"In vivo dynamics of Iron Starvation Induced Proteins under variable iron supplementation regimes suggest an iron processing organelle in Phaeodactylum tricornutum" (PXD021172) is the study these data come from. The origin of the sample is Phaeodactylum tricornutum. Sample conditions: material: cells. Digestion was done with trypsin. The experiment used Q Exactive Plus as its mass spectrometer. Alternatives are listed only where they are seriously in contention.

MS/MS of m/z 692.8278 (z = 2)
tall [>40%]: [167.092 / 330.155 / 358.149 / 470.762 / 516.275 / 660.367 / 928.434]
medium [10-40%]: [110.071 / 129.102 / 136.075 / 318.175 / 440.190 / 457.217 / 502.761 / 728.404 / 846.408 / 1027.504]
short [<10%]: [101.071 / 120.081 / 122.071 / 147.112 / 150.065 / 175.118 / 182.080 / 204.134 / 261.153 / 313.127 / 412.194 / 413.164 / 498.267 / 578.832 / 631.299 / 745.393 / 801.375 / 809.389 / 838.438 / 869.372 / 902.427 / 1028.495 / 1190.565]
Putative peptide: [Carbamidomethyl]-HYVPAEDPTGGGK
Estimated probability: 60%
Next best: H[Carbamidomethyl]YVPAEDPTGGGK (30%)
Too few site-determining ions to place the modification firmly.
From protein: HMG box domain-containing protein (PTTT1_LOCUS4182, A0A8J9TDQ7)
Species: Phaeodactylum tricornutum
Observed mass: 1383.641 Da
Fragment ions (top candidate): {"immonium H": 110.071, "y1-H2O+": 129.102, "immonium Y": 136.075, "y1+": 147.112, "a1+": 167.092, "y2+": 204.134, "y3+": 261.153, "y4+": 318.175, "a2+": 330.155, "b2+": 358.149, "int PAED": 413.164, "b3+": 457.217, "y6-H2O+": 498.267, "y6+": 516.275, "y7+": 631.299, "b7+": 869.372, "y10+": 928.434, "y11+": 1027.504, "y12+": 1190.565}